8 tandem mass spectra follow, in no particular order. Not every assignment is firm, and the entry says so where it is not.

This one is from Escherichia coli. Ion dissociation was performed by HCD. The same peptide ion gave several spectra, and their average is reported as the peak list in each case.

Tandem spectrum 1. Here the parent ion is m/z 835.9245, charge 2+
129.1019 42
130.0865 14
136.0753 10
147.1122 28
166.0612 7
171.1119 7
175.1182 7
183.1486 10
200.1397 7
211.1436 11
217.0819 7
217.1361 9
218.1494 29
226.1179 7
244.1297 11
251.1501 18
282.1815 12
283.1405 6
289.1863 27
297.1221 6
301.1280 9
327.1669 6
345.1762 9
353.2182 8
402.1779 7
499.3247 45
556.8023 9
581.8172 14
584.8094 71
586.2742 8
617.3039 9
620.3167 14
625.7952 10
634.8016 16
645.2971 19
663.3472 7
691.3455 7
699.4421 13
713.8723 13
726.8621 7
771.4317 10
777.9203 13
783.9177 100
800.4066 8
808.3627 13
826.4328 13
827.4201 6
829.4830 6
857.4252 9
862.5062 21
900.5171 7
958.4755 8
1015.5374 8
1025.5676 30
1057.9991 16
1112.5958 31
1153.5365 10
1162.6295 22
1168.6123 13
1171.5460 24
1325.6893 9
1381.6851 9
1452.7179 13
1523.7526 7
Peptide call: LMEANPN[+0.9840]AGIIQSSPK, probability 90%
Elemental formula: C71H119N19O25S
Monoisotopic mass: 1669.8345 Da
Identified fragments: 129.10 y1-H2O, 130.09 y1-NH3, 147.11 y1, 217.14 a2, 556.80 y11^2, 713.87 y14^2, 827.42 prec-NH3^2, 829.48 y8, 900.52 y9, 1015.54 y10, 1112.60 y11

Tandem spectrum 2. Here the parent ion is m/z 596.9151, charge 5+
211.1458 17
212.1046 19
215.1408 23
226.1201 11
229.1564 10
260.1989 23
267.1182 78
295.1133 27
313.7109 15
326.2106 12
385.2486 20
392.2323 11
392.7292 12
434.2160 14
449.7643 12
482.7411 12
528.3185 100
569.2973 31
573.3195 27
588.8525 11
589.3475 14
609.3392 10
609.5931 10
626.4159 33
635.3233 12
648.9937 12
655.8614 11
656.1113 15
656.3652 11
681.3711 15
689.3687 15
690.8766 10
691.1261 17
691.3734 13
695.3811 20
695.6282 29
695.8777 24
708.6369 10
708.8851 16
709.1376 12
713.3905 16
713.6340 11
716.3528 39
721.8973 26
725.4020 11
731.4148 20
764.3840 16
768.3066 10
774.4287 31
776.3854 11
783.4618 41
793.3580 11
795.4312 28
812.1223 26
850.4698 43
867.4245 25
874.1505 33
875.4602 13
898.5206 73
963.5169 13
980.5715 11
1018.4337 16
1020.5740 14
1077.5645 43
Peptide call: MAGTADIEIRVPHFGYADRIQEIHIK, probability 90%
Elemental formula: C133H210N38O38S
Monoisotopic mass: 2979.5389 Da
Identified fragments: 260.20 y2, 713.39 y12-NH3^2, 721.90 y12^2, 731.41 y18^3, 774.43 y19^3, 795.43 y13^2, 812.12 y20^3, 850.47 y21^3, 874.15 y22^3

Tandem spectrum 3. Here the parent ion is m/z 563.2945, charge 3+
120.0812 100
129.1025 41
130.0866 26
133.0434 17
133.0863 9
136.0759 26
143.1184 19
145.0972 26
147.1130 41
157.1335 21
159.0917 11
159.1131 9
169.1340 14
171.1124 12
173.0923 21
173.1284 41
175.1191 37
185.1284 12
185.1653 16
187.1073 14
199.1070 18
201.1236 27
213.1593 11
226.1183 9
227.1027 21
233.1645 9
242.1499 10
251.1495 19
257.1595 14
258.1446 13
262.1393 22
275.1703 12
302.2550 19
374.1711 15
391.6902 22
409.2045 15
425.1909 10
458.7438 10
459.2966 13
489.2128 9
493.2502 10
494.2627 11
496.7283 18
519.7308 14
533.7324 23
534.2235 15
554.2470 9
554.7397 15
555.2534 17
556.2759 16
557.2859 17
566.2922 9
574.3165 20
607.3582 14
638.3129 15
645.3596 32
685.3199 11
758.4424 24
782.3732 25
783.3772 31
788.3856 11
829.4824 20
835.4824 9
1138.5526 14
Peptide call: LSVLHGIN[+0.9840]APEFFDK, probability 99%
Elemental formula: C79H118N18O23
Monoisotopic mass: 1686.8617 Da
Identified fragments: 120.08 imm F, 129.10 y1-H2O, 130.09 y1-NH3, 147.11 y1, 173.13 a2, 201.12 b2, 262.14 y2, 374.17 internal PEF, 391.69 y6^2, 409.20 y3, 556.28 y4, 557.29 prec-H2O^3, 607.36 b6, 638.31 y11^2, 685.32 y5, 782.37 y6, 1138.55 y10

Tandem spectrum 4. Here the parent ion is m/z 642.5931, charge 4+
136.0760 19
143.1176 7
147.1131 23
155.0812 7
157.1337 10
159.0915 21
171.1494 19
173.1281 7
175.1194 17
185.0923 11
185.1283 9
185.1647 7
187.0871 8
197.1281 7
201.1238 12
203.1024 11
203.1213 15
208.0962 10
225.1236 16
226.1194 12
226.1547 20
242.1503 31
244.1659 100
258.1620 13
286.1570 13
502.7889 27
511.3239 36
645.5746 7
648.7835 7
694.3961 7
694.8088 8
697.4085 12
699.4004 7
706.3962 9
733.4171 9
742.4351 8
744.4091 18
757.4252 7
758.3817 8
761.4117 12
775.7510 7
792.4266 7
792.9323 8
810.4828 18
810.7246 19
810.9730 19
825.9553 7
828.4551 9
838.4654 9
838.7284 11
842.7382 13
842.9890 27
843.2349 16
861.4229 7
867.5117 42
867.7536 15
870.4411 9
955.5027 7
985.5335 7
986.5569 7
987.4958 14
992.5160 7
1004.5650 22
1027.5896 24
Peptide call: LQTETTN[+0.9840]KADFLTVHGLWPGLPK, probability 90%
Elemental formula: C118H183N29O35
Monoisotopic mass: 2566.3431 Da
Identified fragments: 147.11 y1, 159.09 imm W, 225.12 b2-NH3, 226.15 y2-H2O, 242.15 b2, 244.17 y2, 502.79 y9^2, 511.32 y5, 697.41 y6, 810.48 y7, 825.96 y15^2, 867.51 y8, 870.44 b16-H2O^2, 1004.57 y9

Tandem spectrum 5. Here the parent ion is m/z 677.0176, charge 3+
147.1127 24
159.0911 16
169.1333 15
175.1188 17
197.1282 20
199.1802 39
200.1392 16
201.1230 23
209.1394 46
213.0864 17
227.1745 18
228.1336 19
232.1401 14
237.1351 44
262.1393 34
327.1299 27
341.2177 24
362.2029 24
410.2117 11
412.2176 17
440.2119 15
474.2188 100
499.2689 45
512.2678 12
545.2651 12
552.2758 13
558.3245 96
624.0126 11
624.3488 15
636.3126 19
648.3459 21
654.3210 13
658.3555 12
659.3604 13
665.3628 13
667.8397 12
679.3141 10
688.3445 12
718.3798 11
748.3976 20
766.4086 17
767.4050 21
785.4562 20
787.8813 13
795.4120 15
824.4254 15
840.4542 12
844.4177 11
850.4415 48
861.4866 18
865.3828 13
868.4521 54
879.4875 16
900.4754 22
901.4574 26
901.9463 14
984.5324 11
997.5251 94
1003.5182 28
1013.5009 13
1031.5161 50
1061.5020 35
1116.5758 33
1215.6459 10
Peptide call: LLN[+0.9840]LEQAGKPVADAASM[+15.9949]QR, probability 90%
Elemental formula: C85H145N25O30S
Monoisotopic mass: 2028.0310 Da
Identified fragments: 175.12 y1, 199.18 a2, 227.17 b2, 474.22 y9-NH3^2, 679.31 y6, 787.88 y15^2, 840.45 b8, 844.42 y16^2, 865.38 y8, 901.95 y17^2, 1061.50 y10

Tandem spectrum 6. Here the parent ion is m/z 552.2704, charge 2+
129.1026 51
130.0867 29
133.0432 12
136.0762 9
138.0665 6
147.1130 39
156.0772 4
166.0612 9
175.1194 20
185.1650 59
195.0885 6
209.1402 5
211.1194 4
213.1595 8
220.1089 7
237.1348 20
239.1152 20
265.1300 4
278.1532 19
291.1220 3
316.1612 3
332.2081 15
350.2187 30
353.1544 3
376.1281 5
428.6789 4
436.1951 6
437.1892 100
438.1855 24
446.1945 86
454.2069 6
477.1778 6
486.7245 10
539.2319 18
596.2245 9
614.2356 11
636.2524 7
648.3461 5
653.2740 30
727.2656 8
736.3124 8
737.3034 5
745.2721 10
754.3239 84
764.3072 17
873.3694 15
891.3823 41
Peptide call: LVHTNTC[+57.0215]MK, probability 99%
Elemental formula: C45H78N14O14S2
Monoisotopic mass: 1102.5263 Da
Identified fragments: 129.10 y1-H2O, 130.09 y1-NH3, 133.04 imm C(cam), 147.11 y1, 185.17 a2, 209.14 internal VH-CO, 211.12 internal HT-CO, 213.16 b2, 237.13 internal VH, 239.12 internal HT, 278.15 y2, 332.21 b3-H2O, 350.22 b3, 353.15 internal HTN, 376.13 internal NTC[+57.0215], 437.19 y7-H2O^2, 438.19 y3, 446.19 y7^2, 454.21 internal HTNT, 477.18 internal TNTC[+57.0215], 486.72 y8-H2O^2, 539.23 y4, 636.25 y5-NH3, 648.35 b6-H2O, 653.27 y5, 736.31 y6-H2O, 737.30 y6-NH3, 754.32 y6, 873.37 y7-H2O, 891.38 y7

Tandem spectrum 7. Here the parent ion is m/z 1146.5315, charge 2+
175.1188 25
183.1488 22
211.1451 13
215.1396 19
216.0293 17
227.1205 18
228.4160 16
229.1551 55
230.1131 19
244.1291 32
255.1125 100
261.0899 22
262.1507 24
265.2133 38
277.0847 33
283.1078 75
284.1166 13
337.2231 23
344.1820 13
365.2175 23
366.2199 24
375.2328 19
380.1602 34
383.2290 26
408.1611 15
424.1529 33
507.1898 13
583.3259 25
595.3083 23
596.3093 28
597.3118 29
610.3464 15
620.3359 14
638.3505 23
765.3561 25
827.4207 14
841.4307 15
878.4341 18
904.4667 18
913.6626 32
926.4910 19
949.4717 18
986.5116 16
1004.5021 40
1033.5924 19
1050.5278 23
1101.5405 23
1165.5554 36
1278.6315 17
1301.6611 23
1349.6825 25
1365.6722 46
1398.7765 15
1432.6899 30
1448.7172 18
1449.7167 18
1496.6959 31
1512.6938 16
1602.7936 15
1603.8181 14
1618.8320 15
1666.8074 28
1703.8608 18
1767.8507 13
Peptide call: M[+15.9949]EFTTGLMSLDTALNEM[+15.9949]LSR, probability 99%
Elemental formula: C95H158N24O35S3
Monoisotopic mass: 2291.0484 Da
Identified fragments: 175.12 y1, 262.15 y2, 277.08 b2, 375.23 y3, 424.15 b3, 507.19 b4-H2O, 765.36 y6, 878.43 y7, 949.47 y8, 986.51 y9-CH4SO, 1050.53 y9, 1101.54 y10-CH4SO, 1165.56 y10, 1278.63 y11, 1301.66 y12-CH4SO, 1365.67 y12, 1432.69 y13-CH4SO, 1496.70 y13, 1602.79 y15-CH4SO, 1603.82 y15-CH4SO+i, 1666.81 y15, 1703.86 y16-CH4SO, 1767.85 y16

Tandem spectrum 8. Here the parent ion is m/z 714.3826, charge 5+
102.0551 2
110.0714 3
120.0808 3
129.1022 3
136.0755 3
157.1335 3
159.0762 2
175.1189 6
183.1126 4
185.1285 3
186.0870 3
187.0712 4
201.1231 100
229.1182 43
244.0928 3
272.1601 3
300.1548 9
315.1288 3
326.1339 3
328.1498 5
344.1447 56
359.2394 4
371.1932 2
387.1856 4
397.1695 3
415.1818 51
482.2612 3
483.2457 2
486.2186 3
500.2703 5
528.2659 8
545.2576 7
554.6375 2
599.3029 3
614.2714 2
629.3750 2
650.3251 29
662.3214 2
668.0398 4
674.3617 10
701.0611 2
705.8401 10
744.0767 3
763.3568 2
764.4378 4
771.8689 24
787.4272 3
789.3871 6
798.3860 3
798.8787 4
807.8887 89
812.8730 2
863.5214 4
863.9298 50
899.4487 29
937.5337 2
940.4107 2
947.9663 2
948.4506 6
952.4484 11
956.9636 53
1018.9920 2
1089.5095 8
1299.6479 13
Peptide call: LRIITDNLKQEEHAIVQVEEM[+15.9949]QAVNAVLYGK, probability 60%
Identified fragments: 102.06 imm E, 110.07 imm H, 129.10 y1-H2O, 136.08 imm Y, 554.64 b14^3, 668.04 b17^3, 701.06 b18^3, 744.08 b19^3, 764.44 y7, 787.43 b13-NH3^2, 863.52 y8, 937.53 b16^2